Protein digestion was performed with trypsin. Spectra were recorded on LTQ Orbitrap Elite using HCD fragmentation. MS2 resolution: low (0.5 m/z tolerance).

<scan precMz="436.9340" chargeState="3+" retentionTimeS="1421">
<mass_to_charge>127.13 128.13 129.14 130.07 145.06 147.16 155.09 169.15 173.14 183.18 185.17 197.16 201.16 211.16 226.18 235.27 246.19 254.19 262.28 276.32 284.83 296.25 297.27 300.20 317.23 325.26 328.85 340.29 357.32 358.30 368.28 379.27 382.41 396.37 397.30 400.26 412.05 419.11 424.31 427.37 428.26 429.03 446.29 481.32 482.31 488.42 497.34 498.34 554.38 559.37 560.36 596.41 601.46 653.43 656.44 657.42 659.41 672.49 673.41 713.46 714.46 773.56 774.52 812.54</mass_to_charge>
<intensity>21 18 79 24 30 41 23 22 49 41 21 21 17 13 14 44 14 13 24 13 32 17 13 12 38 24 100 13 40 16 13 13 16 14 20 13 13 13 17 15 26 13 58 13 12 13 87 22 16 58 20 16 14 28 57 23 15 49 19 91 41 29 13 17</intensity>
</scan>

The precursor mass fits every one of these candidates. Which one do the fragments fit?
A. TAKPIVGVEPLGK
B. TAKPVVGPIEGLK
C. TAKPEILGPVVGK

B fits best.

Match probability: 99%
Annotated peaks: y(1)-H2O (129.14); y(1) (147.16); b(2)-H2O (155.09); b(2) (173.14); y(3)-NH3 (300.20); y(3) (317.23); y(6)++ (328.85); y(7)++ (357.32); y(4)-H2O (428.26); y(4) (446.29); b(5) (497.34); b(5) isotope (498.34); y(5) (559.37); y(5) isotope (560.36); b(6) (596.41); b(7) (653.43); y(6) (656.44); y(6) isotope (657.42); y(7) (713.46); y(7) isotope (714.46); y(8) (812.54)